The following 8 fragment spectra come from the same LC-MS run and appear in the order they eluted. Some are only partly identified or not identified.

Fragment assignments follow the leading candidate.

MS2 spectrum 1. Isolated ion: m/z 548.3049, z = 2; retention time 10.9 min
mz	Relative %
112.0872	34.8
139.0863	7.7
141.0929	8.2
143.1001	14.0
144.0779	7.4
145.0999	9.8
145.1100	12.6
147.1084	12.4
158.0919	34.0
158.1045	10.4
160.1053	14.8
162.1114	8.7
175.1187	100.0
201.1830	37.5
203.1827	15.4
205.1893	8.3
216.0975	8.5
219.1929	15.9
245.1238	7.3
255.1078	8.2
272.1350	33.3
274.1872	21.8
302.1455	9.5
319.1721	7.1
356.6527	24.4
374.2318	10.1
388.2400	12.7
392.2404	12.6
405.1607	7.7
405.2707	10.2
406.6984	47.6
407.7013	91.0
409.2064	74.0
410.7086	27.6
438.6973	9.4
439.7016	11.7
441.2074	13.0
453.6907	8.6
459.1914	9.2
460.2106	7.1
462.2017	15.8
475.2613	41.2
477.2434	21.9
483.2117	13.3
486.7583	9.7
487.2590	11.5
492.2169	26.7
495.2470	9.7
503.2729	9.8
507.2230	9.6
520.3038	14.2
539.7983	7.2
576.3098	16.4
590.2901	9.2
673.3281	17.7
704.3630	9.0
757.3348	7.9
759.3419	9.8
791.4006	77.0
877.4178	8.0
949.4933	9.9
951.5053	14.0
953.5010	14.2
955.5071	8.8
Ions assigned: 175.1187 y1, 319.1721 y3, 477.2434 y5, 576.3098 y6, 704.3630 y7, 392.2404 b1, 520.3038 b2, 158.0919 y1-NH3, 245.1238 y2-NH3, 302.1455 y3-NH3, 460.2106 y5-NH3, 503.2729 b2-NH3, 539.7983 prec-NH3^2, 216.0975 internal GTG, 112.0872 immonium R-NH3
Sequences that fit: {"[iTRAQ8plex]-SQVGTGSR": "moderate, 70%"}

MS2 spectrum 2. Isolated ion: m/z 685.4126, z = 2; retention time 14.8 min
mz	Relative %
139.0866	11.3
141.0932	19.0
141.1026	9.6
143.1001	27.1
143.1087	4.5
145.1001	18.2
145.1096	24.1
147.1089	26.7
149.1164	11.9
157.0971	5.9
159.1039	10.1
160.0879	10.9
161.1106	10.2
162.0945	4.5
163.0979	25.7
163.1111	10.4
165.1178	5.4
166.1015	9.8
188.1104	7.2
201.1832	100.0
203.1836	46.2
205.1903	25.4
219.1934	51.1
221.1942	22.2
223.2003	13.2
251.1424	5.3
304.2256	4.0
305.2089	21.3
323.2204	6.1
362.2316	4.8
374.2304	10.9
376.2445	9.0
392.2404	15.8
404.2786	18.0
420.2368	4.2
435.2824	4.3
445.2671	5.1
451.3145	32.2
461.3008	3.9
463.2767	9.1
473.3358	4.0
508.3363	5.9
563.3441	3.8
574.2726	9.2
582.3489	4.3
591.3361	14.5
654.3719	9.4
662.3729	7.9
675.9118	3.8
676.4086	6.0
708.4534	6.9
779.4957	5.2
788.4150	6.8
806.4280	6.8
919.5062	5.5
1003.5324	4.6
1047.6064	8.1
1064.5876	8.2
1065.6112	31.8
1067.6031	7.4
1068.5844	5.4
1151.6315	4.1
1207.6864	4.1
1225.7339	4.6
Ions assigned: 451.3145 y1, 708.4534 y4, 779.4957 y5, 392.2404 b1, 463.2767 b2, 591.3361 b3, 662.3729 b4, 806.4280 b6, 919.5062 b7, 445.2671 b2-H2O, 788.4150 b6-H2O, 435.2824 a2, 563.3441 a3, 676.4086 prec-H2O^2, 305.2089 whole tag
Sequences that fit: {"[iTRAQ8plex]-SAQAGSLK[iTRAQ8plex]": "high, 90%"}
Precursor error: -5.8 ppm
Bond coverage: 6 of 7
Source protein: ABC-transporter ATP-binding subunit DevA homolog (MAE_21240, B0JFU1)
Residues whose order the peaks leave open: G5-S6

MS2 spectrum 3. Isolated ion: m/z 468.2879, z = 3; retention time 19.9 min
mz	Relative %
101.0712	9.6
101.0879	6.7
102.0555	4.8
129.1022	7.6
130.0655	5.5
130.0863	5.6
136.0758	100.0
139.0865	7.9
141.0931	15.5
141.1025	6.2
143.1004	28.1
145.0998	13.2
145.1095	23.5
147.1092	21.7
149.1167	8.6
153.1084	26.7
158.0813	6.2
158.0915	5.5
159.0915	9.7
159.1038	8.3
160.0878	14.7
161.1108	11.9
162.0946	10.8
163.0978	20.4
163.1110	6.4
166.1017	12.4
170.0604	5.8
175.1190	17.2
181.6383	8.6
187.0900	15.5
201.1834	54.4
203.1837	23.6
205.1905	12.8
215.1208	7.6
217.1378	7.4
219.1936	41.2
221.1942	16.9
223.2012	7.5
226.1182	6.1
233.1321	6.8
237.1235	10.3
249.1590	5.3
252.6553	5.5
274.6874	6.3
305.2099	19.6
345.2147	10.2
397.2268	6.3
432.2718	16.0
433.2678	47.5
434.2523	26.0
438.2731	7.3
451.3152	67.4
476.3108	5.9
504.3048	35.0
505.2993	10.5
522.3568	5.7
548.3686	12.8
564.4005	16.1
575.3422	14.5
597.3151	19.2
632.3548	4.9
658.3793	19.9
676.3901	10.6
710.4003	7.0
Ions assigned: 451.3152 y1, 564.4005 y2, 433.2678 b1, 504.3048 b2, 575.3422 b3, 676.3901 b4, 658.3793 b4-H2O, 476.3108 a2, 101.0712 immonium Q, 136.0758 immonium Y, 305.2099 whole tag
Sequences that fit: {"[iTRAQ8plex]-QAATYLK[iTRAQ8plex]": "high, 95%"}
Precursor error: -1.6 ppm
Bond coverage: 6 of 6
Source protein: SLH domain-containing protein (MAE_43600, B0JSM4)
Residues whose order the peaks leave open: none

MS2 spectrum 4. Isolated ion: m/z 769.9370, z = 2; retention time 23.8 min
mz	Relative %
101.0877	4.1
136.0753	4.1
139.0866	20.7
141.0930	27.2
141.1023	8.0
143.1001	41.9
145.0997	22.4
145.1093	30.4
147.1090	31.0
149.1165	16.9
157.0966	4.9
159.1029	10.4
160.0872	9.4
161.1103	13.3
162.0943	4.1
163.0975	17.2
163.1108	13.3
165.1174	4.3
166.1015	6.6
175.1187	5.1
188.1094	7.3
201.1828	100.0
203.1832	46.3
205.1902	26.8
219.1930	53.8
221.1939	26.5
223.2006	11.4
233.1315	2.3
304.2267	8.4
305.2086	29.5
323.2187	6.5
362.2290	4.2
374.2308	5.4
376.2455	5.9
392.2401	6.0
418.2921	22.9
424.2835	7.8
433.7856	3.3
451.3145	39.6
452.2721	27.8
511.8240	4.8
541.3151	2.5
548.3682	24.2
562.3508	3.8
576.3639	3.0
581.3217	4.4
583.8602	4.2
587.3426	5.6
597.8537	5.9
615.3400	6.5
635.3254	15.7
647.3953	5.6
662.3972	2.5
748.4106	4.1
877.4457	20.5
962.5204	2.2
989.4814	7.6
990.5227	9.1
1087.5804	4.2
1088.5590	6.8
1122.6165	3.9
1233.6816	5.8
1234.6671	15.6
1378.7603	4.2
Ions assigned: 451.3145 y1, 1087.5804 y7, 452.2721 b1, 615.3400 b2, 989.4814 b6, 1088.5590 b7, 662.3972 y3-NH3, 424.2835 a1, 587.3426 a2, 136.0753 immonium Y, 305.2086 whole tag
Sequences that fit: {"[iTRAQ8plex]-FYSTGEVK[iTRAQ8plex]": "low, 45%"}

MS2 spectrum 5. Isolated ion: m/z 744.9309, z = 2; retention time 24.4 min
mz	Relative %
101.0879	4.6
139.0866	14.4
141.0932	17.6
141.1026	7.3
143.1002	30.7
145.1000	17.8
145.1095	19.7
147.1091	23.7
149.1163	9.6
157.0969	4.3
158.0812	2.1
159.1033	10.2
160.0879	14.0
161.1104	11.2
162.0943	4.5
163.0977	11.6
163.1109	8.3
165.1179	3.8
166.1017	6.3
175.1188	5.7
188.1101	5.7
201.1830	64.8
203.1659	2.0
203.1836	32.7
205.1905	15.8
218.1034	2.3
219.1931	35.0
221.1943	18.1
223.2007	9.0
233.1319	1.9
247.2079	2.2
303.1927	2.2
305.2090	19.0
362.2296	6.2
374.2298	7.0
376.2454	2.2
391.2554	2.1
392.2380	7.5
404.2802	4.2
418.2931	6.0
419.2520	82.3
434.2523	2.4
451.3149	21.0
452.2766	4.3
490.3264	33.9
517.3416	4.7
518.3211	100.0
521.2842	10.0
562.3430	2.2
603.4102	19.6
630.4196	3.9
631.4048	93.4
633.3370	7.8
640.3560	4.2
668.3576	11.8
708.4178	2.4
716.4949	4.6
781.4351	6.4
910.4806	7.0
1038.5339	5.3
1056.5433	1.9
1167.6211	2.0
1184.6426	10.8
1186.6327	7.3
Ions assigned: 451.3149 y1, 708.4178 y3, 392.2380 b1, 521.2842 b2, 668.3576 b3, 781.4351 b4, 910.4806 b5, 1038.5339 b6, 562.3430 y2-NH3, 640.3560 a3, 305.2090 whole tag
Sequences that fit: {"[iTRAQ8plex]-SEFLEQK[iTRAQ8plex]": "high, 85%"}
Precursor error: +1.8 ppm
Bond coverage: 6 of 6
Source protein: YlqD protein (MAE_58860, B0JJ00)
Residues whose order the peaks leave open: none

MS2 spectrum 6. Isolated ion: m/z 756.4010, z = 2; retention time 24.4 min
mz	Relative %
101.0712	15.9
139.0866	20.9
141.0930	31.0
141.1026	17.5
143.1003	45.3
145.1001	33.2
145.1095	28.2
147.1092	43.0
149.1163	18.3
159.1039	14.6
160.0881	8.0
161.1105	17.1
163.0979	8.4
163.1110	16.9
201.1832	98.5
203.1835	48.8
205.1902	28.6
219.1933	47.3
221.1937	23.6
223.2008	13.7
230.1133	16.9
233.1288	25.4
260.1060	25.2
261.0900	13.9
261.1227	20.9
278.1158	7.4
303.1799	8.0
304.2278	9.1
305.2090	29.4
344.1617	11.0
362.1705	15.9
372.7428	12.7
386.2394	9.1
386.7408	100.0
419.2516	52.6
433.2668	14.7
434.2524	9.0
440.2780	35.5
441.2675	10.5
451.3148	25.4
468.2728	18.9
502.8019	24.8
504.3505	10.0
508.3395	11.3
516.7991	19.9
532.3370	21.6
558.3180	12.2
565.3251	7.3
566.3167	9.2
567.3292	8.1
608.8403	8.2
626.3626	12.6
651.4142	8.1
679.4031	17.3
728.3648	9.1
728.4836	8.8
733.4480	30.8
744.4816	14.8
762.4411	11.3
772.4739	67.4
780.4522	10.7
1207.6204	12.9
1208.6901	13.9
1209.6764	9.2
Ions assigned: no assignments
Sequences that fit: unassigned

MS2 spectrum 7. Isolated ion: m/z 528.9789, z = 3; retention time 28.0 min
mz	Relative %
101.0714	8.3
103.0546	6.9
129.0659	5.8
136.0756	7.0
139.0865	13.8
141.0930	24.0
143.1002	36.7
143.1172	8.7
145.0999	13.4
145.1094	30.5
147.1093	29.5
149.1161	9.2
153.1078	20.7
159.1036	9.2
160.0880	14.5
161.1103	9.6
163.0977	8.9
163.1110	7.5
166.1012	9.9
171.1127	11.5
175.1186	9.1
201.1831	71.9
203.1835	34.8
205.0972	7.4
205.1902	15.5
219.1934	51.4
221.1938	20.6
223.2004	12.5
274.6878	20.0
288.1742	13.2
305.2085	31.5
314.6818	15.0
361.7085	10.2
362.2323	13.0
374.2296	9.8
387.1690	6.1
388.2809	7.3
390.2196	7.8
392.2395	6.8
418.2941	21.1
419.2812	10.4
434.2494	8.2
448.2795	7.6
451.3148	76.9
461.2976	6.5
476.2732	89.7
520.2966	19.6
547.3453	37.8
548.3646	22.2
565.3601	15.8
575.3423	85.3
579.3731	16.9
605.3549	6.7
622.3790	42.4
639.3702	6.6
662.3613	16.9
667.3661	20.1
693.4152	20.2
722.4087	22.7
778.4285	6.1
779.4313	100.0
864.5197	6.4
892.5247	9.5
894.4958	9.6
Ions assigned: 451.3148 y1, 565.3601 y2, 622.3790 y3, 693.4152 y4, 362.2323 b1, 476.2732 b2, 575.3423 b3, 722.4087 b4, 779.4313 b5, 605.3549 y3-NH3, 448.2795 a2, 547.3453 a3, 305.2085 whole tag
Sequences that fit: {"[iTRAQ8plex]-GNVFGLAGNK[iTRAQ8plex]": "very high, 99%"}
Precursor error: -6.1 ppm
Bond coverage: 9 of 9
Source protein: Phosphatase (MAE_30190, B0JKQ2)
Residues whose order the peaks leave open: none

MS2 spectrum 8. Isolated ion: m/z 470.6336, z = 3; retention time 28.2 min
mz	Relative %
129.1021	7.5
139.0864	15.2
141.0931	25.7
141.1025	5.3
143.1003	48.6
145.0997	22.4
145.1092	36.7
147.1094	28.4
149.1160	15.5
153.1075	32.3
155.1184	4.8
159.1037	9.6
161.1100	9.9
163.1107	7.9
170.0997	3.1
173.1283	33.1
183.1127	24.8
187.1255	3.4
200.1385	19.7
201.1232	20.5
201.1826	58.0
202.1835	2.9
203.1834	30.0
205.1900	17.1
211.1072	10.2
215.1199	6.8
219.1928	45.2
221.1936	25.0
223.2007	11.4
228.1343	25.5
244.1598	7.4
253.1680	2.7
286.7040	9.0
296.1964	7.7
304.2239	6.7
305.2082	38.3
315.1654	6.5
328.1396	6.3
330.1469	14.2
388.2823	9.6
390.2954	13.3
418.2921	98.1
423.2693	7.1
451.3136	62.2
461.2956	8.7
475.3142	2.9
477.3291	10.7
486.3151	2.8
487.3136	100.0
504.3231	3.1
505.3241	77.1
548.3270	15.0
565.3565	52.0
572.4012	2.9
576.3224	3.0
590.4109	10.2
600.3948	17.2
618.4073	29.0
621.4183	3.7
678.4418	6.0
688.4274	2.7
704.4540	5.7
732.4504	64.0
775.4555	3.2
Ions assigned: 451.3136 y1, 565.3565 y2, 678.4418 y3, 418.2921 b1, 505.3241 b2, 618.4073 b3, 732.4504 b4, 548.3270 y2-NH3, 775.4555 y4-NH3, 487.3136 b2-H2O, 600.3948 b3-H2O, 390.2954 a1, 477.3291 a2, 590.4109 a3, 704.4540 a4, 173.1283 internal SL-CO, 183.1127 internal SL-H2O, 200.1385 internal LN-CO, 201.1232 internal SL, 228.1343 internal LN, 315.1654 internal SLN, 305.2082 whole tag
Sequences that fit: {"[iTRAQ8plex]-LSLNLNK[iTRAQ8plex]": "high, 90%"}
Precursor error: -5.2 ppm
Bond coverage: 6 of 6
Source protein: Pyruvate-flavodoxin oxidoreductase (MAE_38140, B0JPR2)
Residues whose order the peaks leave open: none

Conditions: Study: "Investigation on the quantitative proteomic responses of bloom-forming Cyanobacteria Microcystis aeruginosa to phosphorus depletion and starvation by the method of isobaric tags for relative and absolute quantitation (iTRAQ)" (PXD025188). The sample was prepared from Microcystis aeruginosa. Cells ground in liquid nitrogen, TCA/acetone precipitation, SDT lysis, FASP trypsin digestion, 8-plex iTRAQ labelling, pooled, SCX fractionation into 15 fractions, C18 nanoLC-MS/MS (60 min) on Q Exactive, positive mode, top-10 HCD. Sample conditions: strain: FACHB-905; material: cells; medium: BG-11 with varied phosphorus; time: 7 days; mixed conditions: phosphorus 5.4 mg/L (2 replicates), 0.054 mg/L (3 replicates), 0 mg/L (3 replicates); fraction: SCX fraction 8. The proteins had been digested by trypsin. Acquired on Q Exactive HF with HCD.